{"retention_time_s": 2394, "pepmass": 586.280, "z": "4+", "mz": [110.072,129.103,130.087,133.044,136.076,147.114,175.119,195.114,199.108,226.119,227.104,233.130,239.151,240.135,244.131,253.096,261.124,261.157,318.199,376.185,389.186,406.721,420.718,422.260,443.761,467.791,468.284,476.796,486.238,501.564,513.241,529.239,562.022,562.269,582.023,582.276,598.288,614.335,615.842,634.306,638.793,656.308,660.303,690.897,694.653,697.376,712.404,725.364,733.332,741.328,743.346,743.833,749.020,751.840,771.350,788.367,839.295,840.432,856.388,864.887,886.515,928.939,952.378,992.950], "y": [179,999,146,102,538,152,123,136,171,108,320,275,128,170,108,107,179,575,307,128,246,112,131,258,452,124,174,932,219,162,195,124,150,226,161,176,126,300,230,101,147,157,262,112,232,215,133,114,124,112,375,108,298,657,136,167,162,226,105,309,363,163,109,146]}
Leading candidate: PPYQKPEPEEAC[Carbamidomethyl]KQFHDNK, 99%
Calculated monoisotopic mass: 2341.0797 Da; Bond coverage: 13 of 18; Source protein: Alpha-fetoprotein-like (LOC110089918, A0A6J0V7Y0); Residues: 140-158; Specificity: one end was not made by the enzyme
Interpreted peaks: 147.114 [y1], 261.157 [y2], 376.185 [y3], 513.241 [y4], 660.303 [y5], 788.367 [y6], 638.793 [y10++], 751.840 [y12++], 501.564 [y12+++], 864.887 [y14++], 928.939 [y15++], 749.020 [y18+++], 195.114 [b2], 486.238 [b4], 614.335 [b5], 840.432 [b7], 420.718 [b7++], 598.288 [b10++], 656.308 [b16+++], 694.653 [b17+++], 129.103 [y1-H2O], 130.087 [y1-NH3], 244.131 [y2-NH3], 771.350 [y6-NH3], 856.388 [y14-NH3++], 582.023 [precursor-NH3++++], 199.108 [internal-PE-CO], 227.104 [internal-PE], 233.130 [internal-PY-CO], 253.096 [internal-HD], 261.124 [internal-PY], 389.186 [internal-PYQ], 110.072 [immonium H], 133.044 [immonium C(cam)], 136.076 [immonium Y], 582.276 [precursor-NH3++++ isotope]

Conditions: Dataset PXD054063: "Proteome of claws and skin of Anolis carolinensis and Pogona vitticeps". The study's record names Anolis carolinensis and Pogona vitticeps. Sample details: material: back skin. The protease used was trypsin. Measured on Orbitrap Exploris 480 (HCD).